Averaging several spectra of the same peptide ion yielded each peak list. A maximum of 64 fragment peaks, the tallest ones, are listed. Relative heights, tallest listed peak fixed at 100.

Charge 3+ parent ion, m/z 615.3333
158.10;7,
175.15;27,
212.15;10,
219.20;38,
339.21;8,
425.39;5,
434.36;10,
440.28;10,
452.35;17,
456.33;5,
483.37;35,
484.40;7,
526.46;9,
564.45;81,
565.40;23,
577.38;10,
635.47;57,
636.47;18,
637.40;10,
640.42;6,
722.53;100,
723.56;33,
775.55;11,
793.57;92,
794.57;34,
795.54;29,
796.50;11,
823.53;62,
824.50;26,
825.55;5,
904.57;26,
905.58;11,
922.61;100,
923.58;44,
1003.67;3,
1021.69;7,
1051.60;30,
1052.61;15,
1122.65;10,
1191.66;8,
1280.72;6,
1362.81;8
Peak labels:
y1-NH3	158.10
y1	175.15
a2	219.20
y3-NH3	434.36
b4	483.37
b4+i	484.40
b9^2	526.46
y4	564.45
y4+i	565.40
y5	635.47
y5+i	636.47
y6	722.53
y6+i	723.56
y7-H2O	775.55
y7	793.57
y7+i	794.57
b7	823.53
b7+i	824.50
b8-H2O or y8-H2O	904.57
y8 or b8	922.61
y9-H2O	1003.67
y9	1021.69
b9	1051.60
b9+i	1052.61
b10	1122.65
b11-H2O	1191.66
b12	1280.72
Ranked matches:
1. FVVHPGWVEASALLYR | 0.99
Mods: none | Chemical formula: C89H130N22O21 | Monoisotopic mass: 1842.9781 Da

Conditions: The origin of the sample is Zea mays. Fragmentation mode: HCD. MS2 resolution: low (0.5 m/z tolerance).